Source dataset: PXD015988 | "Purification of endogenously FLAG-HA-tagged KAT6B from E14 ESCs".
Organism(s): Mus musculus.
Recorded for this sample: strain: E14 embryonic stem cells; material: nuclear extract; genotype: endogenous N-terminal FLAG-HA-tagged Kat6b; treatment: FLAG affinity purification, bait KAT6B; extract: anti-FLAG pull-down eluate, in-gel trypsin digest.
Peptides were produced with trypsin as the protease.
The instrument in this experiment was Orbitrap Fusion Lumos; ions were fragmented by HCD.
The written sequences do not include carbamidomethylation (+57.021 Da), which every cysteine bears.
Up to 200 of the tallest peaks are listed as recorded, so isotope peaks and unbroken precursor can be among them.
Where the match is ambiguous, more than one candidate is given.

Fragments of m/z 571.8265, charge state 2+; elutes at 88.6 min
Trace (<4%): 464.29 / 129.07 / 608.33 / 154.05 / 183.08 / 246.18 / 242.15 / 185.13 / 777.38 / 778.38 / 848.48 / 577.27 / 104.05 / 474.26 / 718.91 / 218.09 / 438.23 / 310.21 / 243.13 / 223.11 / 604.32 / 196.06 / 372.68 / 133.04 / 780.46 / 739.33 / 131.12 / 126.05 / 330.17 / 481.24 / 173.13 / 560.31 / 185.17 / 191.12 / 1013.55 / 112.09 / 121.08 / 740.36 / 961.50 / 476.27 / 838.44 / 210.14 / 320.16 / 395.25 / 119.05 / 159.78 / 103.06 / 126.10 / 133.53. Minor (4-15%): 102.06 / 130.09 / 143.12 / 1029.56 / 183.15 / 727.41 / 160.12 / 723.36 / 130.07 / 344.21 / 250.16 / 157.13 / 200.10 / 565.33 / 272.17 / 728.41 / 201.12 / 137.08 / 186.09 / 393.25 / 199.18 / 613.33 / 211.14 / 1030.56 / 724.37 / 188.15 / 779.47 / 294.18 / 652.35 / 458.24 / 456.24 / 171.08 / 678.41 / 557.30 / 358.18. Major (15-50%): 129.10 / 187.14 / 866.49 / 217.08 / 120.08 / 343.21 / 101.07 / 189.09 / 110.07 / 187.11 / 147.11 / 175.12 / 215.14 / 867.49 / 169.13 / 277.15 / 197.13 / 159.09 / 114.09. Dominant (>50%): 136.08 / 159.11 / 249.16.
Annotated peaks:
147.11 → y1 +K
246.18 → y2 +V
393.25 → y3 +F
464.29 → y4 +A
565.33 → y5 +T
678.41 → y6 +L
779.47 → y7 +T
866.49 → y8 +S
1029.56 → y9 +Y
277.15 → b2 +IY
129.10 → y1-H2O
130.09 → y1-NH3
848.48 → y8-H2O
560.31 → b5-H2O
249.16 → a2
320.16 → int(TAF)
120.08 → immonium F
136.08 → immonium Y
121.08 → immonium F isotope
137.08 → immonium Y isotope
250.16 → a2 isotope
867.49 → y8 isotope
Likeliest peptide: IYSTLTAFVK, probability 99%
Modifications: none | Formula: C55H87N11O15 | Matched intensity: 37% | Bond coverage: 9 of 9 | Source protein: Fanconi anemia group I protein homolog (Fanci, Q8K368) | Position in protein: 1170-1179 | Species: Mus musculus | Precursor neutral mass: 1141.638 Da